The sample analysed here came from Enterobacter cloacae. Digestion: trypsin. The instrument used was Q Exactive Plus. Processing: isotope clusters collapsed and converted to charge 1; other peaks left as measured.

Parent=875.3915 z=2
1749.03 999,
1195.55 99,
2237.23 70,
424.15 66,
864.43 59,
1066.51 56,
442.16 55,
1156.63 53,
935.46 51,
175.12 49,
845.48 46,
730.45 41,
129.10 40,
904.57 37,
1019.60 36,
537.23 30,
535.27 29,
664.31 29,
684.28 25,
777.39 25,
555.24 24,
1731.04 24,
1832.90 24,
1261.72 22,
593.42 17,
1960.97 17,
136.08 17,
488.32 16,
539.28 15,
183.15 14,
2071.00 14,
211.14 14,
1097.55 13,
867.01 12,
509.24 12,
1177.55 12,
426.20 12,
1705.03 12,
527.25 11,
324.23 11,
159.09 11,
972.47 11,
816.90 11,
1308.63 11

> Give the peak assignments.
175.12 → y1 +R
535.27 → y4 +SC[Carbamidomethyl]I
664.31 → y5 +E
777.39 → y6 +L
864.43 → y7 +S
935.46 → y8 +A
1066.51 → y9 +M
1195.55 → y10 +E
1308.63 → y11 +I
442.16 → b4
555.24 → b5 +I
684.28 → b6 +E
1177.55 → y10-H2O
424.15 → b4-H2O
537.23 → b5-H2O
527.25 → a5

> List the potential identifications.
[Gln->pyro-Glu]-QDNTIEMASLESC[Carbamidomethyl]IR
Confidence in the match: 99%

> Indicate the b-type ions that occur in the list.
b4, b5 and b6.